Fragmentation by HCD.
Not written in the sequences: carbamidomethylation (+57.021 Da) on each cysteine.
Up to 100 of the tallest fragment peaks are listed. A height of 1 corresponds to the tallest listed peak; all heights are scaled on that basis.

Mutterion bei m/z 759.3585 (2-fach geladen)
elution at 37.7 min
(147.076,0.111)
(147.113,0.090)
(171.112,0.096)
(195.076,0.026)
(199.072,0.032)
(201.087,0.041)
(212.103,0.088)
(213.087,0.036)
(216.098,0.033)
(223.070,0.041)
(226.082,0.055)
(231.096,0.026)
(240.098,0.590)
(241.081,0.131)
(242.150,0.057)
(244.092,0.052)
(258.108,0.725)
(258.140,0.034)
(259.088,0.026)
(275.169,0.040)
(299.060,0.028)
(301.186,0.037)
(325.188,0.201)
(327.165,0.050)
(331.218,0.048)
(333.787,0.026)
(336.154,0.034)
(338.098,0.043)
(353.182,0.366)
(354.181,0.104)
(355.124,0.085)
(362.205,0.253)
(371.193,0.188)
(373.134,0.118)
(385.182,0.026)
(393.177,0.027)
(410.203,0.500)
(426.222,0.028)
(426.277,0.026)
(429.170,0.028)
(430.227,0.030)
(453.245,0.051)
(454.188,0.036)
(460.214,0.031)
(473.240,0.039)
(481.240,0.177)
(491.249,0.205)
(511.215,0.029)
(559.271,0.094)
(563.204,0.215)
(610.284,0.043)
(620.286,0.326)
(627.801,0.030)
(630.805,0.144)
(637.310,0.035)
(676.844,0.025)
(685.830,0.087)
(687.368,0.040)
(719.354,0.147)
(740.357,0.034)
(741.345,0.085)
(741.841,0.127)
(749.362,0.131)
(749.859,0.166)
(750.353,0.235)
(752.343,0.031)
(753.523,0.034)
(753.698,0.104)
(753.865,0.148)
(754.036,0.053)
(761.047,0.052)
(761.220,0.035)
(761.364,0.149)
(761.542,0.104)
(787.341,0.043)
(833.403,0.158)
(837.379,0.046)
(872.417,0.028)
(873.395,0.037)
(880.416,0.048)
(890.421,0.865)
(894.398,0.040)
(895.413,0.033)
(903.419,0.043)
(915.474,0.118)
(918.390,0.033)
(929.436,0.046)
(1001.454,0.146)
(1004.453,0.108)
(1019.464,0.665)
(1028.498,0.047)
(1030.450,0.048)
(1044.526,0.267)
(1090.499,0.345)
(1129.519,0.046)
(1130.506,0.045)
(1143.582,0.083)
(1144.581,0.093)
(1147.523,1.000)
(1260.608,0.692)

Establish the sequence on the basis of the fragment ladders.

Precursor (2+) at m/z 759.3585: neutral mass 1516.702 Da.

y series, C-terminal end first, starting from the mass of water plus a proton (19.018):
y1 147.113: +128.095 = K
y2 275.169: +128.056 = Q
y3 362.205: +87.036 = S
y4 491.249: +129.044 = E
y5 620.286: +129.037 = E
y6 719.354: +99.068 = V
y7 833.403: +114.049 = N
y8 890.421: +57.018 = G
y9 1019.464: +129.043 = E
y10 1090.499: +71.035 = A
y11 1147.523: +57.024 = G
y12 1260.608: +113.085 = L/I
Intact peptide (MH+) less the final y ion: 257.10 = a gap that may be A + W, or C(+57.02) + P, or E + Q (this step gives no order)

b ions in order from the N-terminus, measured from a proton (1.007):
b2 258.108: +257.101 = a gap that may be A + W, or C(+57.02) + P, or E + Q (this step gives no order)
b3 371.193: +113.085 = L/I

Partial sequence: [257.101 Da]LGAEGNVEESQK. Any L could be I.

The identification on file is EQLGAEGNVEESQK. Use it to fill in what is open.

EQ weighs 257.101, for the gap of 257.101.
Total: 1516.701 Da calculated, 1516.702 Da from the precursor.

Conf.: 0.99
Assignments: 147.113 (y1), 275.169 (y2), 362.205 (y3), 491.249 (y4), 620.286 (y5), 719.354 (y6), 833.403 (y7), 890.421 (y8), 1019.464 (y9), 1090.499 (y10), 1147.523 (y11), 1260.608 (y12), 630.805 (y12 2+), 258.108 (b2), 371.193 (b3), 473.240 (y4-H2O), 872.417 (y8-H2O), 873.395 (y8-NH3), 1001.454 (y9-H2O), 1129.519 (y11-H2O), 1130.506 (y11-NH3), 685.830 (y13-H2O 2+), 240.098 (b2-H2O), 241.081 (b2-NH3), 353.182 (b3-H2O), 410.203 (b4-H2O), 481.240 (b5-H2O), 610.284 (b6-H2O), 880.416 (b9-H2O), 750.353 (precursor-H2O 2+), 171.112 (int LG), 201.087 (int AE), 216.098 (int SQ), 242.150 (int QL)